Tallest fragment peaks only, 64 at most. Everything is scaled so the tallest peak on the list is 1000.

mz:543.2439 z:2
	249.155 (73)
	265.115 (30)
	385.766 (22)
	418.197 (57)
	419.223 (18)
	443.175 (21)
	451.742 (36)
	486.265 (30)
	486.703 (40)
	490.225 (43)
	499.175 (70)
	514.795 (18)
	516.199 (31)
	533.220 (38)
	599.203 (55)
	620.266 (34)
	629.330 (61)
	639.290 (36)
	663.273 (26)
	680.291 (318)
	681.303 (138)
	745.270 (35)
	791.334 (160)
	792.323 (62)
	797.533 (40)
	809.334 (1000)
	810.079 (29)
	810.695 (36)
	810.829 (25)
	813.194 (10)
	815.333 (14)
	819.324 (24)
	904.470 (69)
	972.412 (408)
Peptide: LYEFDNER
How sure: 0.99
Runners-up: none
Modified residues: none; Calculated mass: 1084.4825 Da; Precursor error: -8.6 ppm; Cleavages seen: 5 of 7; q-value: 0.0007; Source protein: H/ACA ribonucleoprotein complex subunit CBF5 (PDIGIT_LOCUS6414, A0A9W4UBW5); Protein positions: 180-187; Residues the ladder does not order: N6-R8
Identified fragments: [(418.197, "y3"), (533.220, "y4"), (680.291, "y5"), (809.334, "y6"), (972.412, "y7"), (486.703, "y7++"), (516.199, "y4-NH3"), (663.273, "y5-NH3"), (791.334, "y6-H2O"), (792.323, "y6-NH3"), (249.155, "a2")]

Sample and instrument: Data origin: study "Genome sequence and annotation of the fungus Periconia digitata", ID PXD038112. The biological material was derived from Periconia digitata. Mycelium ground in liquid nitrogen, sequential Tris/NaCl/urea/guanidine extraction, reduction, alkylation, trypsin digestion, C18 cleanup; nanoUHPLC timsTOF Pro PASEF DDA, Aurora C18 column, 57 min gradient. The protease here was trypsin. The measurements were made on timsTOF Pro.